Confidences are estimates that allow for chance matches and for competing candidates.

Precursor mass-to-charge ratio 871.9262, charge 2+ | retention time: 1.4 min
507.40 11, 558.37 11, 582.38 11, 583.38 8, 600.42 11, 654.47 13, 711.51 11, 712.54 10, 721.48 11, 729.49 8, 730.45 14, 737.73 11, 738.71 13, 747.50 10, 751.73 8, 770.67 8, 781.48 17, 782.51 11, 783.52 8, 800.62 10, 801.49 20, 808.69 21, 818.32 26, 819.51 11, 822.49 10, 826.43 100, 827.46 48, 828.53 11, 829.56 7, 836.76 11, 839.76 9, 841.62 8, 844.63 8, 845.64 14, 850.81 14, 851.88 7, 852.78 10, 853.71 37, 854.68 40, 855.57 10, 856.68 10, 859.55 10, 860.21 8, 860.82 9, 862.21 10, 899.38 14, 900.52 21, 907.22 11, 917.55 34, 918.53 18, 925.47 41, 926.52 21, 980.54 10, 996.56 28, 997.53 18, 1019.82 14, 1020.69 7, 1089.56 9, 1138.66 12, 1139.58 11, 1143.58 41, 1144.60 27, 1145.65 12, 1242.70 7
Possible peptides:
1. ANVESVFAVN[Deamidated]GFGFAGR | 95%
PTMs: deamidation on N10; Elemental formula: C79H115N21O24; Calculated monoisotopic mass: 1741.8424 Da; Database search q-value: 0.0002; Observed mass: 1741.838 Da; Order taken from the database: A1-S5, G13-R17
Fragment annotation:
- y5, 507.40
- b6-H2O, 582.38
- b6, 600.42
- y6, 654.47
- y7, 711.51
- b7-H2O, 729.49
- b7, 747.50
- y15-H2O++, 770.67
- y8, 826.43
- y8 13C, 827.46
- b9-NH3, 900.52
- b9, 917.55
- b9 13C, 918.53
- y9, 925.47
- y9 13C, 926.52
- y10, 996.56
- y10 13C, 997.53
- b11, 1089.56
- y11, 1143.58
- y11 13C, 1144.60
- y12, 1242.70

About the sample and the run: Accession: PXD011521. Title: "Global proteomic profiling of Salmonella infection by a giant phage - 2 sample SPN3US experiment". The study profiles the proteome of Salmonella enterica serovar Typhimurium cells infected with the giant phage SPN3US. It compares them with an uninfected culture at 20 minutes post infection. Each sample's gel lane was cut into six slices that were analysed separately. Proteolytic enzyme: trypsin. The spectra were recorded on LTQ Orbitrap Velos. Fragment masses are of low resolution, good to about 0.5 m/z.